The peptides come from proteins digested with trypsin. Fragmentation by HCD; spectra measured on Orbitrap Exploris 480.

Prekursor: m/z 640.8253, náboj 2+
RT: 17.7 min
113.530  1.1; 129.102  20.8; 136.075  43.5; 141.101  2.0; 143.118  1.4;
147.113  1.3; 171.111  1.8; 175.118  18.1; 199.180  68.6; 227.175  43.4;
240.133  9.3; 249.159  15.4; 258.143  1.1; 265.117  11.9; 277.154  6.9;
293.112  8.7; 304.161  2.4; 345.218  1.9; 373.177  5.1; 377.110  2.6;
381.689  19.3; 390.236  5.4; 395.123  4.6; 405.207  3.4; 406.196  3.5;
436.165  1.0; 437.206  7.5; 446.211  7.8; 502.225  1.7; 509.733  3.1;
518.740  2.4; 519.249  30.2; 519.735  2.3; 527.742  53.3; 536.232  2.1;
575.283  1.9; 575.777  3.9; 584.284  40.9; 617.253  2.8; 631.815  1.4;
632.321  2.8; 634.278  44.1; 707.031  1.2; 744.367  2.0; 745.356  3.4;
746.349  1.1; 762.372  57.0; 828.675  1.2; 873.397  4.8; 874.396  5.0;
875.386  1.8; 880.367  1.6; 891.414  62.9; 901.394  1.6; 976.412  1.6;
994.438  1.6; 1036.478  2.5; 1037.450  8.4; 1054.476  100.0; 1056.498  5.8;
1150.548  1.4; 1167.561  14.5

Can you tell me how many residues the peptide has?
Number of residues: 10.

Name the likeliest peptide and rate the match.
1. ILYEKDNTER (confidence 0.99)

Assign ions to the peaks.
  1054.476 y8
  199.180 a2
  891.414 y7
  762.372 y6
  527.742 y8^2
  634.278 y5
  136.075 Imm-Y
  227.175 b2
  584.284 y9^2
  519.249 y4
  381.689 y6^2
  175.118 y1
  249.159 internal-LY-CO
  1167.561 y9
  265.117 internal-YE-CO
  240.133 internal-EK-H2O
  293.112 internal-YE
  1037.450 y8-NH3
  446.211 y7^2
  437.206 y7-H2O^2
  277.154 internal-LY
  390.236 b3
  373.177 y6-NH3^2
  874.396 y7-NH3
  873.397 y7-H2O
  575.777 y9-NH3^2
  406.196 internal-LYE
  405.207 y3
  617.253 y5-NH3
  304.161 y2
  518.740 y8-H2O^2
  536.232 internal-YEKD
  744.367 y6-H2O
  575.283 y9-H2O^2
  502.225 y4-NH3
  631.815 p-H2O^2
  258.143 internal-EK

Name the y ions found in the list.
y1, y2, y3, y4, y5, y6, y7, y8 and y9.

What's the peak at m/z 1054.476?
m/z 1054.476 is due to y8, that is, the last 8 residues (YEKDNTER), charge 1+.

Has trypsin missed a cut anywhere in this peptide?
No cut occurred after K5, so the count is 1.